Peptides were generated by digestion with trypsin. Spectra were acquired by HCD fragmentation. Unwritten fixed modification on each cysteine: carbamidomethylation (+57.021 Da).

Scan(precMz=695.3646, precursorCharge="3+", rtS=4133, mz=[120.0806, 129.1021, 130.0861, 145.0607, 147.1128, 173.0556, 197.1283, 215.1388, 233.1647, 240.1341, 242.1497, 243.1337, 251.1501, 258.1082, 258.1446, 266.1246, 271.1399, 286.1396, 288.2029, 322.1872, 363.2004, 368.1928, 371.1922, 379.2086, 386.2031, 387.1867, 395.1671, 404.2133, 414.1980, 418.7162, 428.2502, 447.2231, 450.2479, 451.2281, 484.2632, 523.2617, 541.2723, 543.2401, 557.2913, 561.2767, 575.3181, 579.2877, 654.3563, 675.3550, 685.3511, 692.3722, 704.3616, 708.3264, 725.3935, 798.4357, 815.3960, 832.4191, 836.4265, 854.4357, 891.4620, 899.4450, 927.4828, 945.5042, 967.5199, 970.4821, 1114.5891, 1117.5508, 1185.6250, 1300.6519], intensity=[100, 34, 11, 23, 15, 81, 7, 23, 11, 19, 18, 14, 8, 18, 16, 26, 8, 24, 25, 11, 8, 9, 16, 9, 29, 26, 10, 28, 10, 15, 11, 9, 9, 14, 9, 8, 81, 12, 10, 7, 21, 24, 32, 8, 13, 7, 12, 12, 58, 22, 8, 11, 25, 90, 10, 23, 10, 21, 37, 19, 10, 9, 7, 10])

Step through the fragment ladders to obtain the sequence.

Precursor m/z 695.3646 at 3+ works out to 2083.072 Da neutral mass.

From a start of water plus a proton (19.018), the y ions read from the C-terminal end:
y1 147.1128: +128.0950 = K
y3 404.2133: +257.1005 = tentatively A + W, or C(+57.02) + P, or E + Q, order unknown
y4 541.2723: +137.0590 = H
y5 654.3563: +113.0840 = L/I
y6 725.3935: +71.0372 = A
y7 854.4357: +129.0422 = E
y8 967.5199: +113.0842 = L/I
y9 1114.5891: +147.0692 = F
y10 1185.6250: +71.0359 = A
y11 1300.6519: +115.0269 = D
Last y ion to whole peptide (MH+): 783.43 = an unresolved gap

b ladder from the N-terminus, baseline proton = 1.007:
b ion 173.0556: +172.0483 = tentatively D + G, order unknown
b ion 286.1396: +113.0840 = L/I
b ion 414.1980: +128.0584 = Q
b ion 543.2401: +129.0421 = E
b ion 899.4450: +356.2049 = an unresolved gap
b ion 970.4821: +71.0371 = A
b ion 1117.5508: +147.0687 = F

From b 543.2401, y 1300.6519 and the neutral mass: 241.19 = tentatively K + L/I, order unknown

From these steps alone: [gap 172.0483]LQE[gap 241.19]DAFLEALH[gap 257.1005]K. L stands for leucine or isoleucine, which have the same mass.

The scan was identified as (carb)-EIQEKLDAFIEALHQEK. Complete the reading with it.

172.0483 = (carb)-E (calculated 172.048)
241.19 = KL (calculated 241.179)
257.1005 = QE (calculated 257.101)
Its calculated mass is 2083.059 Da, and the precursor gives 2083.072.

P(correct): 99%
Marked peaks:
y(1) 147.1128
y(3) 404.2133
y(4) 541.2723
y(4)^2 271.1399
y(5) 654.3563
y(6) 725.3935
y(6)^2 363.2004
y(7) 854.4357
y(8) 967.5199
y(8)^2 484.2632
y(9) 1114.5891
y(10) 1185.6250
y(11) 1300.6519
b(1) 173.0556
b(2) 286.1396
b(3) 414.1980
b(4) 543.2401
b(7) 899.4450
b(8) 970.4821
b(9) 1117.5508
y(1)-H2O 129.1021
y(1)-NH3 130.0861
y(3)-NH3 387.1867
y(4)-H2O 523.2617
y(7)-H2O 836.4265
y(7)-H2O^2 418.7162
y(15)-NH3^2 891.4620
b(14)-NH3^2 832.4191
a(1) 145.0607
a(2) 258.1446
a(3) 386.2031
IE-CO internal 215.1388
IQ internal 242.1497
IE internal 243.1337
LH internal 251.1501
QE internal 258.1082
HQ internal 266.1246
ALH internal 322.1872
IQE internal 371.1922
LHQ internal 379.2086
HQE internal 395.1671
KLDA internal 428.2502
LDAF internal 447.2231
ALHQ internal 450.2479
EALH internal 451.2281
imm. F 120.0806